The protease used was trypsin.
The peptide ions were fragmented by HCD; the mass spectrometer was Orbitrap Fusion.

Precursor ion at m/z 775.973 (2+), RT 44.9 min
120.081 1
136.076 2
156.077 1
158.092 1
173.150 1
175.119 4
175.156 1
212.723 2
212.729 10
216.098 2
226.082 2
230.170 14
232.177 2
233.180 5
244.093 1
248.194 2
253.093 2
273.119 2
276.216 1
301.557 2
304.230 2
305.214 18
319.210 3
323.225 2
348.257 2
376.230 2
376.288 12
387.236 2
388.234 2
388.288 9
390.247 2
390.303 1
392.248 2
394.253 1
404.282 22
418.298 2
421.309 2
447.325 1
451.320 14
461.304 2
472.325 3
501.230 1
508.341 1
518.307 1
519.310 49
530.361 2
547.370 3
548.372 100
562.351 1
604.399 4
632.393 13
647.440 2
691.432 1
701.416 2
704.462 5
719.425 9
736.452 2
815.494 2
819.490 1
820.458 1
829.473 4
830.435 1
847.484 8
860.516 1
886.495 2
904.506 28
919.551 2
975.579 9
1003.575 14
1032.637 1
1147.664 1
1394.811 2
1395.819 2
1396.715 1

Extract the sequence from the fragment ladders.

The 2+ precursor ion, m/z 775.973, has neutral mass 1549.931 Da.

In the y series, reading runs from the C-terminus and begins at water plus a proton (19.018):
y1 451.320: +432.302 = K(+304.21)
y2 548.372: +97.052 = P
y3 647.440: +99.068 = V
y4 704.462: +57.022 = G
y6 919.551: +215.089 = possibly N + T, or Q + S
y7 1032.637: +113.086 = L/I
y8 1147.664: +115.027 = D
From the end of the y ladder to the whole peptide (MH+): 403.27 = V with the terminal +304.21

b series from the N-terminal end, starting value H+ (1.007):
b1 404.282: +403.275 = V with the terminal +304.21
b2 519.310: +115.028 = D
b3 632.393: +113.083 = L/I
b4 719.425: +87.032 = S
b5 847.484: +128.059 = Q
b6 904.506: +57.022 = G
b7 1003.575: +99.069 = V
MH+ less water exceeds the last b ion by 529.35, corresponding to possibly K(+304.21) + P

The peptide assignment is [TMTpro]-VDISQGVPK[TMTpro], for which the calculated mass is 1549.932 Da. The masses do not tell L from I, so that choice is not read from the ladders.

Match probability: 99%
What each peak is:
m/z 216.10: int(SQ)
m/z 273.12: int(SQG)
m/z 305.21: tag ion
m/z 376.29: a1
m/z 404.28: b1
m/z 451.32: y1
m/z 519.31: b2
m/z 530.36: y2-H2O
m/z 548.37: y2
m/z 604.40: a3
m/z 632.39: b3
m/z 647.44: y3
m/z 691.43: a4
m/z 701.42: b4-H2O
m/z 704.46: y4
m/z 719.43: b4
m/z 815.49: y5-NH3
m/z 819.49: a5
m/z 829.47: b5-H2O
m/z 847.48: b5
m/z 886.50: b6-H2O
m/z 904.51: b6
m/z 919.55: y6
m/z 975.58: a7
m/z 1003.58: b7
m/z 1032.64: y7
m/z 1147.66: y8